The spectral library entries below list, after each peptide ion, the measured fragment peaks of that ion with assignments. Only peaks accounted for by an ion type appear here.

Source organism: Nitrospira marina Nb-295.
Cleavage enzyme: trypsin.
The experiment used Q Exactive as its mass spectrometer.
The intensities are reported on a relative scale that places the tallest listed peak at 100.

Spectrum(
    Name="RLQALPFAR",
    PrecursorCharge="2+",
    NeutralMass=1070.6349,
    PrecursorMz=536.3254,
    data=[(157.11, 15, "y1-H2O"), (158.09, 39, "y1-NH3"), (175.12, 100, "y1"), (217.13, 15, "int(PF-CO)"), (229.13, 14, "y2-NH3"), (245.13, 4, "int(PF)"), (246.16, 4, "y2"), (253.16, 11, "b2-NH3"), (340.21, 6, "b6²⁺"), (452.26, 12, "b4-NH3"), (469.29, 24, "b4"), (473.25, 23, "y4-NH3"), (490.28, 20, "y4"), (527.81, 59, "p-NH3²⁺"), (565.34, 13, "b5-NH3"), (582.37, 53, "b5"), (674.40, 17, "y6"), (798.50, 13, "a7"), (802.46, 25, "y7"), (826.49, 27, "b7"), (869.53, 22, "a8"), (897.53, 18, "b8"), (915.54, 37, "y8")]
)
Estimated confidence: 0.99